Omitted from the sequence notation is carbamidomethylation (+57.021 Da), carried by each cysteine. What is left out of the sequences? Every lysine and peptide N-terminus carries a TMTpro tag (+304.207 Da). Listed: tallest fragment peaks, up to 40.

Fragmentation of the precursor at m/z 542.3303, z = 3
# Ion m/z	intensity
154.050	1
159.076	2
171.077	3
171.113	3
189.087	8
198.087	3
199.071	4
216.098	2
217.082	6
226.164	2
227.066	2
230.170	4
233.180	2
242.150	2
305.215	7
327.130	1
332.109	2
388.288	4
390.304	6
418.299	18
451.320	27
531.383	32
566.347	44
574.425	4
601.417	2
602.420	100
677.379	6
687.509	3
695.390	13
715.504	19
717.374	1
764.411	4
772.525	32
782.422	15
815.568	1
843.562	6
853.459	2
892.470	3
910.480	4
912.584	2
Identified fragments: y1 (451.320), y1^2+ (226.164), y2 (566.347), y3 (695.390), b1 (418.299), b3 (602.420), y3-H2O (677.379), b7-H2O (912.584), a1 (390.304), a3 (574.425), LG internal (171.113), ALG internal (242.150), cleaved tag (305.215)
Proposed peptide: LALGGLTEDK [leaning]; else LALGLGTEDK [doubtful]
The peaks leave doubt about the order of one residue pair.
Precursor neutral mass: 1623.969 Da

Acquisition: The origin of the sample is Rattus norvegicus. Conditions of this sample: material: hippocampus; time: young adult (8 weeks old at start); tmt mix: ethanol gavage and water gavage rats; fraction: 11. Protein cleavage by trypsin. Acquisition instrument: Q Exactive HF.